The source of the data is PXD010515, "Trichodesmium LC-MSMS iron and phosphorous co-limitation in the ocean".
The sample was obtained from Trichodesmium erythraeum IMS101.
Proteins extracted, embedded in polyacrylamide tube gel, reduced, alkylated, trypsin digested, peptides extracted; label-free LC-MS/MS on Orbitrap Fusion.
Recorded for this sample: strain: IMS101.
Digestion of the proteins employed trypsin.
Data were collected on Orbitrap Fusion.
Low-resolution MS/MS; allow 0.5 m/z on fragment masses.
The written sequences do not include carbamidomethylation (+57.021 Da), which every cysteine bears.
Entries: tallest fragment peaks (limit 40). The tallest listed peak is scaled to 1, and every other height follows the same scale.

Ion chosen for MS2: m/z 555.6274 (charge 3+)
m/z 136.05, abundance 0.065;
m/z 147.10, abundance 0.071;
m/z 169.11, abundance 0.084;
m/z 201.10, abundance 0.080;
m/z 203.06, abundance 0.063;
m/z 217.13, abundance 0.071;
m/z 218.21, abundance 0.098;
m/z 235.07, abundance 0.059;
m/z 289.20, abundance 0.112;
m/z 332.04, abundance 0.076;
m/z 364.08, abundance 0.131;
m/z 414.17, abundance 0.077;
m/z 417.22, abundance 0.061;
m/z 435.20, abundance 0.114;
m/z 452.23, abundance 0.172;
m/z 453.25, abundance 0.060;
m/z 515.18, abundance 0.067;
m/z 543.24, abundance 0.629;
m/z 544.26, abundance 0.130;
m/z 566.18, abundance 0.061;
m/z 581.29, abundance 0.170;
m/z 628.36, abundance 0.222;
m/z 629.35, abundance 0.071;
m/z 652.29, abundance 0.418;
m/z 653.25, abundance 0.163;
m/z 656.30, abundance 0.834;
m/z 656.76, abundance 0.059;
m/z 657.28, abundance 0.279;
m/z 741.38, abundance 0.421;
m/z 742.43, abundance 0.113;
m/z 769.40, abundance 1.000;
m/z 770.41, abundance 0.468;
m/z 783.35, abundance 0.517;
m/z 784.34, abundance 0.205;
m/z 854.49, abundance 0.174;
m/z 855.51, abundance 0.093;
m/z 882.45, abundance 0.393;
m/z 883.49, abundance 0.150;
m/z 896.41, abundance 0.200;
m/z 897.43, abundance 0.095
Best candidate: RQEELLLMAEYAAK
Probability correct: 99%
Modifications: none
Theoretical neutral mass: 1663.8603 Da
Matched intensity: 83%
Backbone bonds with an ion: 11 of 13
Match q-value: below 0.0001
Species: Trichodesmium erythraeum
Precursor neutral mass: 1663.860 Da
Interpreted peaks:
136.05,Imm-Y
147.10,y1
201.10,y2-NH3
218.21,y2
289.20,y3
414.17,b3
435.20,y4-NH3
452.23,y4
453.25,y4 isotope
515.18,a4
543.24,b4
544.26,b4 isotope
581.29,y5
628.36,a5
652.29,y6
653.25,y6 isotope
656.30,b5
741.38,a6
769.40,b6
770.41,b6 isotope
783.35,y7
784.34,y7 isotope
882.45,b7
883.49,b7 isotope
896.41,y8
897.43,y8 isotope